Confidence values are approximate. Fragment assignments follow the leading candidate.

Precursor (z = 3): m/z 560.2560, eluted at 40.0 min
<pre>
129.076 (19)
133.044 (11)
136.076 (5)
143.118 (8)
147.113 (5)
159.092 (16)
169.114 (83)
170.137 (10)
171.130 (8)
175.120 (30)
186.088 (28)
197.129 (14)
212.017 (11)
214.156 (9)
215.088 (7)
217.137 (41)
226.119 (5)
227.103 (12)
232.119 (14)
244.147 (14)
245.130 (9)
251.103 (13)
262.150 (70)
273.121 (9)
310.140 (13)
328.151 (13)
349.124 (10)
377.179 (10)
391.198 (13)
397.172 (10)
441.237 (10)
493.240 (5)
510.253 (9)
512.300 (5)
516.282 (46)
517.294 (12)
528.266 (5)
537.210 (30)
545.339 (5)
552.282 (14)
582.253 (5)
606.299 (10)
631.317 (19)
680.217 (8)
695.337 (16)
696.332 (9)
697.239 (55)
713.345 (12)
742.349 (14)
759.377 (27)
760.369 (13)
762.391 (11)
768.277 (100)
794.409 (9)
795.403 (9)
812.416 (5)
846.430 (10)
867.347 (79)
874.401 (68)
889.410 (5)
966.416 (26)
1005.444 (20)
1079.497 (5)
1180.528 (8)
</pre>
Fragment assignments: 133.044 imm(C(cam)), 175.120 y1, 186.088 b2, 227.103 PE internal, 262.150 y2, 273.121 b3, 310.140 PET-H2O internal, 328.151 PET internal, 349.124 y5++, 377.179 y3, 441.237 PETL internal, 537.210 y4, 582.253 b6-H2O, 680.217 y5-NH3, 695.337 b7-H2O, 697.239 y5, 713.345 b7, 768.277 y6, 794.409 b8-H2O, 812.416 b8, 867.347 y7, 966.416 y8, 1079.497 y9
Rank 1: GQSPETLVVAC[+57.0215]C[+57.0215]DSR - 99%
Formula: C66H111N21O26S2 | Calculated monoisotopic mass: 1677.7451 Da | Error: +0.7 ppm | Backbone bonds with an ion: 11 of 14 | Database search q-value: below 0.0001 | Observed mass: 1677.746 Da | Order not fixed by the main ion series: G1-Q2, P4-T6

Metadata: The sample was obtained from Brucella abortus. Sample conditions: strain: 104-M; material: cells. Proteins were digested with trypsin. MS instrument: Q Exactive.